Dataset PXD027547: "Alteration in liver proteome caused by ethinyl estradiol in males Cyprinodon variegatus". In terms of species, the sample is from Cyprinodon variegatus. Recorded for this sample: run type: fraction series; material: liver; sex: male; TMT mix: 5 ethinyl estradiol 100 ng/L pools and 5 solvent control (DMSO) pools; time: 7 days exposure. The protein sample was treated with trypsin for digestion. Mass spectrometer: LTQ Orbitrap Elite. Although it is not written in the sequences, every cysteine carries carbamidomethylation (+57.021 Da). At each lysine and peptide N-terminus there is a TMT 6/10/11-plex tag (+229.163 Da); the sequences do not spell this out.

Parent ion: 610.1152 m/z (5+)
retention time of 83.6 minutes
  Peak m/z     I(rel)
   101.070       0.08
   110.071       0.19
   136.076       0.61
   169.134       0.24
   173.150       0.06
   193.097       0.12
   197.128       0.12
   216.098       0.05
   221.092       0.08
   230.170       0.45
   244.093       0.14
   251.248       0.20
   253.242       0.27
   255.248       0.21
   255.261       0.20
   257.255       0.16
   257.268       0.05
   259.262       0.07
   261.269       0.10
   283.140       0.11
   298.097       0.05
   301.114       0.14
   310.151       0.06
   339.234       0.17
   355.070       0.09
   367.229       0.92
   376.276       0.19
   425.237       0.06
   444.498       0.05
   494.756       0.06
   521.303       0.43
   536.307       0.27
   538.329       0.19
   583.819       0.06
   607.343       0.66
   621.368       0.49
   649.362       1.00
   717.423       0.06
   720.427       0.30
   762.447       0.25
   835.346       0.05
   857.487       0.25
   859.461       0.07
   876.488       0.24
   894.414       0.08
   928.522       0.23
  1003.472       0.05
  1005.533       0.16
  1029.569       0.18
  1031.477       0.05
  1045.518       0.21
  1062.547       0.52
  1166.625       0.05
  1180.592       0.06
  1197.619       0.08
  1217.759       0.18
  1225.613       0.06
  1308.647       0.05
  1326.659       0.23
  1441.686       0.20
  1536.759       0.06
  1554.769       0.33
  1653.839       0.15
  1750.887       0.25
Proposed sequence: HPGQINEGYAPVLDCHTAHIACK, 99%
Modified residues: only the fixed ones; Share of listed intensity explained: 83%; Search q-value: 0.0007; Measured neutral mass: 3045.540 Da; Order not fixed by the main ion series: P2-G3
Explained peaks:
376.28 → y1+
536.31 → y2+
607.34 → y3+
720.43 → y4+
857.49 → y5+
928.52 → y6+
1029.57 → y7+
1166.63 → y8+
583.82 → y8++
1326.66 → y9+
1441.69 → y10+
1554.77 → y11+
1653.84 → y12+
1750.89 → y13+
367.23 → b1+
521.30 → b3+
649.36 → b4+
762.45 → b5+
876.49 → b6+
1005.53 → b7+
1062.55 → b8+
1225.61 → b9+
1308.65 → y9-H2O+
1536.76 → y11-H2O+
859.46 → b6-NH3+
494.76 → b7-NH3++
1045.52 → b8-NH3+
339.23 → a1+
621.37 → a4+
1197.62 → a9+
169.13 → int. PV-CO
193.10 → int. GY-CO
197.13 → int. PV
216.10 → int. NE-CO
221.09 → int. GY
244.09 → int. NE
283.14 → int. PGQ
298.10 → int. CH
301.11 → int. NEG
310.15 → int. HTA
425.24 → int. PVLD
101.07 → Q immonium
110.07 → H immonium
136.08 → Y immonium
230.17 → cleaved tag